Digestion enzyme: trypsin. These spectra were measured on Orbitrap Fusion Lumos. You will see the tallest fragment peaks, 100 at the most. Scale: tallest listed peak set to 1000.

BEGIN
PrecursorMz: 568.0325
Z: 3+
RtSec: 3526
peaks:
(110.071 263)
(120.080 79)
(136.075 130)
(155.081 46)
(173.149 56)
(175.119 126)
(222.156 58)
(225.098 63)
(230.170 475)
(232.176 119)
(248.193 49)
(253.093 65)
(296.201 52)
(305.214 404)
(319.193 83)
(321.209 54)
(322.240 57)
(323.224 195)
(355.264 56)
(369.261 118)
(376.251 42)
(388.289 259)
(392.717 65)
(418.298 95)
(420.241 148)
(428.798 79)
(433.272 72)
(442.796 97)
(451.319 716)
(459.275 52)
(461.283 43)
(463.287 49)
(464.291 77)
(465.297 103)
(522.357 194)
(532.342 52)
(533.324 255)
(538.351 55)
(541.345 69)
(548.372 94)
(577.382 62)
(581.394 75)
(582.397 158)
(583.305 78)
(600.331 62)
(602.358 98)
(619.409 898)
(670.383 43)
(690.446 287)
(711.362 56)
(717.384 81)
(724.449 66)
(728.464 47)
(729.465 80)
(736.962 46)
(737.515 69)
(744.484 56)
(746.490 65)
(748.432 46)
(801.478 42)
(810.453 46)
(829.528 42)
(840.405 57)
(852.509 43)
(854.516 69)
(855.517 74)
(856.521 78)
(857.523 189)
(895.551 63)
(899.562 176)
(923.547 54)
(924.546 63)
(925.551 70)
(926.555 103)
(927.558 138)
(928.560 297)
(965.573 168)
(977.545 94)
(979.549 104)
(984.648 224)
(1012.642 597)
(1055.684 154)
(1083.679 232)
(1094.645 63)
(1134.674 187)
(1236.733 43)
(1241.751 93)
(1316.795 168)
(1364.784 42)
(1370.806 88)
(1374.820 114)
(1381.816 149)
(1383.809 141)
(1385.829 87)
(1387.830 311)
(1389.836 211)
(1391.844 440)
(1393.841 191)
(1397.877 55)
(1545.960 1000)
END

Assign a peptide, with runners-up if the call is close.
- (tmtpro)-K(tmtpro)FQAPAK(tmtpro): high

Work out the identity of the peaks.
y1 +K(tmtpro)	451.319
y2 +A	522.357
y3 +P	619.409
y4 +A	690.446
y6 +FQ	965.573
b1 +(tmtpro)-K(tmtpro)	737.515
b1(2+)	369.261
b2(2+) +F	442.796
b3 +Q	1012.642
b4 +A	1083.679
y5-NH3	801.478
a3	984.648
a4	1055.684
imm F	120.080
intact tag	305.214